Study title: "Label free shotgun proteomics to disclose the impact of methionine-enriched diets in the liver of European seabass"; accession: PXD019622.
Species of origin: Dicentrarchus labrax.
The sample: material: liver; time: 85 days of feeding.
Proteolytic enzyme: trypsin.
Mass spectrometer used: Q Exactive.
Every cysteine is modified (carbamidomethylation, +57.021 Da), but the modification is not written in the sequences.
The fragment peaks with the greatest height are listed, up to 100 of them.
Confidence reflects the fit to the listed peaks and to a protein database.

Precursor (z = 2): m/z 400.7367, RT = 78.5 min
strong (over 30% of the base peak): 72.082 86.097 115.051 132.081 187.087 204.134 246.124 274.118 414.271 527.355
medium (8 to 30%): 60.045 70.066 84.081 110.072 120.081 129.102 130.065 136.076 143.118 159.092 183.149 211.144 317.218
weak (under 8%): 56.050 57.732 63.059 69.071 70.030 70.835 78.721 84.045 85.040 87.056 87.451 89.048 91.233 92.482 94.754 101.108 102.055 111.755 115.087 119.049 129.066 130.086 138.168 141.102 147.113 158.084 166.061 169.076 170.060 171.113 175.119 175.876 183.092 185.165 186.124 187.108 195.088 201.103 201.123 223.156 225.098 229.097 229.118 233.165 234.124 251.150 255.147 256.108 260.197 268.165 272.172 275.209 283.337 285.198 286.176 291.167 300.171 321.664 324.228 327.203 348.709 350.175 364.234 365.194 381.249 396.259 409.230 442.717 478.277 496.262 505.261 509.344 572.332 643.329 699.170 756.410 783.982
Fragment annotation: 147.113 [y(1)], 204.134 [y(2)], 317.218 [y(3)], 414.271 [y(4)], 527.355 [y(5)], 274.118 [b(2)], 129.102 [y(1)-H2O], 130.086 [y(1)-NH3], 186.124 [y(2)-H2O], 187.108 [y(2)-NH3], 396.259 [y(4)-H2O], 348.709 [y(6)-NH3^2], 256.108 [b(2)-H2O], 60.045 [a(1)], 246.124 [a(2)], 143.118 [internal-IG-CO], 171.113 [internal-IG], 183.149 [internal-LP-CO], 211.144 [internal-LP], 268.165 [internal-PIG], 300.171 [internal-WL], 324.228 [internal-LPI], 381.249 [internal-LPIG], 70.066 [P immonium], 84.081 [K-NH3 immonium], 86.097 [L/I immonium], 101.108 [K immonium], 159.092 [W immonium]
Putative peptide: SWLPIGK 99%
PTMs: none
Elemental formula: C39H61N9O9
Calculated monoisotopic mass: 799.4592 Da
Precursor error: -0.5 ppm
Intensity explained: 61%
Backbone bonds with an ion: 5 of 6
Protein match: START domain-containing protein 10 (stard10, A0A8P4GB44)
Observed mass: 799.459 Da
Residues the ladder does not order: S1-W2